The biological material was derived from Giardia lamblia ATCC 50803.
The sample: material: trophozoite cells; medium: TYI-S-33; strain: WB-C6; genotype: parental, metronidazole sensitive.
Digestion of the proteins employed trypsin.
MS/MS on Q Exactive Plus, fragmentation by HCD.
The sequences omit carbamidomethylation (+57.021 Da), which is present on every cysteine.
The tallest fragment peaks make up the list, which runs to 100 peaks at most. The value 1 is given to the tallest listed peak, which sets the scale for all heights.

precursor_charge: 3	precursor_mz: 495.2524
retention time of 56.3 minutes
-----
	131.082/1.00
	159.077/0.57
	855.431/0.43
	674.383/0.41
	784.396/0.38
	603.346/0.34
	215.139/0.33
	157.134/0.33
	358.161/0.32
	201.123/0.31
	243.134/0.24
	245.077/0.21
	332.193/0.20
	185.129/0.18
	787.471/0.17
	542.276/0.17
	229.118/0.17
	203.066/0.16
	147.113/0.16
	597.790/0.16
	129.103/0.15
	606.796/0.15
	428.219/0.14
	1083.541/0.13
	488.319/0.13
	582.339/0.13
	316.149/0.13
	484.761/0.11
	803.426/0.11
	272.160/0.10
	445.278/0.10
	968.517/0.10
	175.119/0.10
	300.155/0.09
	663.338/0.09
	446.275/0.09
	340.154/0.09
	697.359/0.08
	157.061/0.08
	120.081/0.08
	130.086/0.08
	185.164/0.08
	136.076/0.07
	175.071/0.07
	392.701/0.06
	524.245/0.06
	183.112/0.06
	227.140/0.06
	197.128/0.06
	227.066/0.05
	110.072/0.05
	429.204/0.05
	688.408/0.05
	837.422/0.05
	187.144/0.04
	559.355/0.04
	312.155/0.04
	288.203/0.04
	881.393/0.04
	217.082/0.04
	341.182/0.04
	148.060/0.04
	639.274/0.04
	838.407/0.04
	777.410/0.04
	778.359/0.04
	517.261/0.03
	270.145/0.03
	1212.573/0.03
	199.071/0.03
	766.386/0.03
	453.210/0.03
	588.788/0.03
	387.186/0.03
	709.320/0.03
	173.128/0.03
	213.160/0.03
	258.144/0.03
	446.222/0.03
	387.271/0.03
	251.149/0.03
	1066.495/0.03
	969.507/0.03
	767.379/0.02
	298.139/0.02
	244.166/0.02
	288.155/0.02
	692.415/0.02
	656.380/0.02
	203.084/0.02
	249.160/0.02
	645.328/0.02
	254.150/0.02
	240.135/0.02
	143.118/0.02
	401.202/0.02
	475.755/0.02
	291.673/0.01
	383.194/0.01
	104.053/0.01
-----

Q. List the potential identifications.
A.
1) SALEDLASDHIGQK | 99%

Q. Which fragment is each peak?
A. 131.08 = a2, 159.08 = b2, 855.43 = y8, 784.40 = y7, 215.14 = int(LE-CO), 157.13 = int(AL-CO), 358.16 = int(LED), 201.12 = int(DL-CO), 243.13 = int(LE), 245.08 = int(ED), 332.19 = y3, 185.13 = int(AL), 542.28 = y10^2+, 229.12 = int(DL), 203.07 = int(SD), 147.11 = y1, 597.79 = y11-H2O^2+, 129.10 = y1-H2O, 606.80 = y11^2+, 428.22 = y8^2+, 1083.54 = y10, 582.34 = y5, 484.76 = y9^2+, 272.16 = b3, 445.28 = y4, 968.52 = y9, 300.16 = int(DLA), 663.34 = y12^2+, 697.36 = y6, 130.09 = y1-NH3, 175.07 = int(SD-CO), 392.70 = y7^2+, 227.07 = int(ED-H2O), 110.07 = imm H, 837.42 = y8-H2O, 217.08 = int(ED-CO), 838.41 = y8-NH3, 766.39 = y7-H2O, 453.21 = int(SDHI), 387.19 = int(DLAS), 258.14 = y2-NH3, 251.15 = int(HI), 244.17 = a3, 254.15 = b3-H2O, 401.20 = b4, 475.76 = y9-H2O^2+, 291.67 = y5^2+, 383.19 = b4-H2O

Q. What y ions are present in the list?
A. y1, y3, y4, y5, y6, y7, y8, y9, y10, y11 and y12.

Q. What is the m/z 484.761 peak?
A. m/z 484.761: y9^2+, the last 9 residues (LASDHIGQK), charge 2+.